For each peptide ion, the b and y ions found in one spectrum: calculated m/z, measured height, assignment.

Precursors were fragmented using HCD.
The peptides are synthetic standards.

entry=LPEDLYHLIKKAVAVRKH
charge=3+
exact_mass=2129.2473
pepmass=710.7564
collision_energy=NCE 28
M/Z        RA         annotation
960.562    9999       y16++
156.077    8397       y1+
1009.089   6180       y17++
780.484    5992       y7+
896.041    5293       y15++
781.986    4440       y13++
709.447    4149       y6+
610.378    3575       y5+
700.454    3558       y12++
988.096    3370       b17++
838.528    2907       y14++
675.893    2828       b11++
454.793    2744       y8++
211.144    2575       b2+
908.579    2447       y8+
455.214    2178       b4+
518.841    2016       y9++
760.945    1850       b13++
868.420    1821       b7+
631.925    1782       y11++
981.504    1620       b8+
539.341    1447       y4+
1094.588   1319       b9+
491.256    1220       b8++
434.714    1049       b7++
575.383    933        y10++
1036.674   870        y9+
611.845    759        b10++
340.187    713        b3+
796.464    694        b14++
568.298    677        b5+
924.049    606        b16++
1222.683   568        b10+
440.273    540        y3+
390.746    458        y7++
1149.758   442        y10+
731.361    405        b6+
284.172    288        y2+
END

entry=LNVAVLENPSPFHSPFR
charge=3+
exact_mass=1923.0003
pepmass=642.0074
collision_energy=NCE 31
M/Z        RA         annotation
228.134    9999       b2+
714.357    5605       y12++
1071.537   5004       y9+
799.410    4719       y14++
763.891    4663       y13++
327.203    3964       b3+
593.294    3957       y10++
887.452    3693       y7+
536.272    3388       y9++
848.944    3003       y15++
657.815    2466       y11++
506.272    1843       y4+
1185.580   1598       y10+
444.230    1352       y7++
398.240    1257       b4+
419.240    1135       y3+
643.331    966        y5+
974.484    912        y8+
905.965    821        y16++
1314.623   767        y11+
175.119    730        y1+
487.746    701        y8++
790.399    689        y6+
497.308    566        b5+
END

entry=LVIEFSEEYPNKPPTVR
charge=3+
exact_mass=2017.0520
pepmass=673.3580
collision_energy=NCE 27
M/Z        RA         annotation
903.457    9999       y15++
782.394    6171       y13++
846.915    5307       y14++
213.160    4777       b2+
708.859    2418       y12++
569.341    2314       y5+
908.531    2038       y8+
665.344    889        y11++
952.991    835        y16++
536.301    825        y9++
454.769    645        y8++
455.286    640        b4+
326.244    613        b3+
1071.595   529        y9+
175.119    490        y1+
600.822    413        y10++
1200.637   250        y10+
773.893    186        b13++
472.288    161        y4+
285.174    124        y5++
697.436    111        y6+
811.478    100        y7+
END

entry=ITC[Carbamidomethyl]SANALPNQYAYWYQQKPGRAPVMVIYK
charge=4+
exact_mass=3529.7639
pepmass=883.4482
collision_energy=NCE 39
M/Z        RA         annotation
310.176    9999       y2+
1230.703   7197       y11+
147.113    6059       y1+
215.139    3313       b2+
423.260    3156       y3+
718.319    2815       b7+
1099.583   2549       y18++
889.493    1543       y15++
1358.798   1382       y12+
1350.691   1315       y22++
1614.915   1279       y14+
982.532    1247       y16++
522.329    1077       y4+
647.282    1070       b6+
653.369    997        y5+
1486.856   979        y13+
425.249    963        y7++
1777.978   948        y15+
1064.064   918        y17++
375.170    746        b3+
831.403    731        b8+
615.855    656        y11++
807.961    605        y14++
1181.114   595        y19++
679.902    507        y12++
END

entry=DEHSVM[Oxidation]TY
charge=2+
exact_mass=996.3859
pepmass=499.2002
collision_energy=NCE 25
M/Z        RA         annotation
283.129    9999       y2+
182.081    9516       y1+
715.272    6044       b6+
816.319    3381       b7+
358.139    3086       b6++
408.663    2749       b7++
568.236    2418       b5+
382.136    1319       b3+
469.168    1317       b4+
377.165    677        y6++
430.164    666        y3+
245.077    481        b2+
753.324    164        y6+
284.622    63         b5++
529.233    15         y4+
END

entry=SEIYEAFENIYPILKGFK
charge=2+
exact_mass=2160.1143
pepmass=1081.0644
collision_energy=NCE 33
M/Z        RA         annotation
802.519    9999       y7+
217.082    8197       b2+
330.166    6435       b3+
965.582    4663       y8+
592.382    3169       y5+
479.298    2949       y4+
1468.820   2580       y12+
351.203    2575       y3+
1192.709   2495       y10+
1321.751   2375       y11+
1539.857   2326       y13+
1078.666   1344       y9+
622.272    1289       b5+
493.229    1199       b4+
693.309    1120       b6+
1668.900   1115       y14+
147.113    815        y1+
1196.547   660        b10+
1083.463   508        b9+
1831.963   453        y15+
294.181    452        y2+
969.420    402        b8+
705.466    377        y6+
770.432    366        y13++
840.377    311        b7+
834.953    302        y14++
END

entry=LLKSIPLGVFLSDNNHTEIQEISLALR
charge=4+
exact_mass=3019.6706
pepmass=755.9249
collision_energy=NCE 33
M/Z        RA         annotation
559.356    9999       y5+
920.463    8842       y16++
175.119    7319       y1+
929.541    4702       y8+
801.483    4606       y7+
822.545    4436       b8+
672.440    4270       y6+
227.175    4189       b2+
1272.716   3989       y11+
977.005    3662       y17++
921.613    3484       b9+
1050.540   3435       y18++
705.391    2883       y12++
359.240    2417       y3+
288.203    2411       y2+
555.386    2184       b5+
472.324    1794       y4+
876.947    1749       y15++
660.358    1248       b18+++
819.434    1207       y14++
355.270    1123       b3+
1046.575   930        b19++
442.302    862        b4+
762.412    799        y13++
END

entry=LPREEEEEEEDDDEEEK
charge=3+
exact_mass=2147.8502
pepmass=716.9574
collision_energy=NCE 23
M/Z        RA         annotation
571.254    9999       b9++
879.321    8993       y7+
635.775    8046       b10++
506.733    7533       b8++
1008.364   7157       y8+
693.289    3947       b11++
1137.407   3894       y9+
764.294    3420       y6+
883.416    3340       b7+
1012.458   3303       b8+
442.211    2536       b7++
649.268    1824       y5+
754.373    1677       b6+
750.802    1650       b12++
276.155    1614       y2+
569.207    1598       y9++
1141.501   1597       b9+
504.686    1473       y8++
147.113    1283       y1+
1018.390   1199       y16++
405.198    1199       y3+
937.358    1172       b15++
1266.449   1081       y10+
633.728    1069       y10++
1001.880   1066       b16++
872.837    1019       b14++
377.690    907        b6++
808.316    864        b13++
534.241    810        y4+
625.330    525        b5+
440.164    280        y7++
698.250    243        y11++
496.288    138        b4+
END